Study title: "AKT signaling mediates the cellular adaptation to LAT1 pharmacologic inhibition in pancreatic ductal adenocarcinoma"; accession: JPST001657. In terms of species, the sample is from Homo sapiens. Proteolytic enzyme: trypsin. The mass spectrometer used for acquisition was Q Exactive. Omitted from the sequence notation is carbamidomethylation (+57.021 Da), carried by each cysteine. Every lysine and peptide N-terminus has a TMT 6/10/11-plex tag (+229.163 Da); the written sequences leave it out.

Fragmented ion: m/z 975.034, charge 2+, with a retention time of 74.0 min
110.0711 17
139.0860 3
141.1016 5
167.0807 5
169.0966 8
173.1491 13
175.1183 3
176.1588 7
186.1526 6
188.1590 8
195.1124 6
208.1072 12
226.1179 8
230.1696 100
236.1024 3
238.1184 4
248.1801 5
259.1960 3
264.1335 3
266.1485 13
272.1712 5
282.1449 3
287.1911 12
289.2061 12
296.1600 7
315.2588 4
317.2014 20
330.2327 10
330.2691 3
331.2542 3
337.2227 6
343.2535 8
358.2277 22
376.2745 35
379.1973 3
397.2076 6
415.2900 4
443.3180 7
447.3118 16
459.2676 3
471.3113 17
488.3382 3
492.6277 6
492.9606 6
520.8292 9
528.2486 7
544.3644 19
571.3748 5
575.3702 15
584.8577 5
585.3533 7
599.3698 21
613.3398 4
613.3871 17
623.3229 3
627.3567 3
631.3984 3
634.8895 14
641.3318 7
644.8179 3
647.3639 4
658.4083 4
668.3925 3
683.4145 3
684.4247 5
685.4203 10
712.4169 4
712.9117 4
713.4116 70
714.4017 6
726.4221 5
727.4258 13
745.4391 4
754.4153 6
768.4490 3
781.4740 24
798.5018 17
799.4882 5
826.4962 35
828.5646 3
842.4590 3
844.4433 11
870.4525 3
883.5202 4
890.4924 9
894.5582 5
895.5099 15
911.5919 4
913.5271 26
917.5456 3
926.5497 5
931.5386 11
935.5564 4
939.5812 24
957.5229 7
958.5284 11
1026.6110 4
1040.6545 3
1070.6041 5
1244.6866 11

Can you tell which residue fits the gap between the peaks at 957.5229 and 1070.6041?
Subtraction gives 113.0812, which matches the residue mass of leucine or isoleucine (L/I) (113.0841).

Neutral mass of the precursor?
Take the m/z, subtract 1.00728, multiply what remains by 2, and you get 1948.053 Da.

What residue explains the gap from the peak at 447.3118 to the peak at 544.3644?
The two peaks differ by 97.0526; this matches proline (P), residue mass 97.0528.

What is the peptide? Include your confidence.
  SPPTTMLLPAS(ph)PAK (99%)

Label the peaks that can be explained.
230.17 (whole tag) | 376.27 (y1) | 781.47 (y6-H3PO4) | 317.20 (b1) | 544.36 (y3) | 613.39 (y4-H3PO4) | 447.31 (y2) | 289.21 (a1) | 844.44 (b6) | 528.25 (internal-PPTTM) | 957.52 (b7) | 296.16 (internal-PPT) | 641.33 (internal-PPTTML) | 397.21 (internal-PPTT) | 1070.60 (b8) | 684.42 (y5-H3PO4) | 894.56 (y7-H3PO4)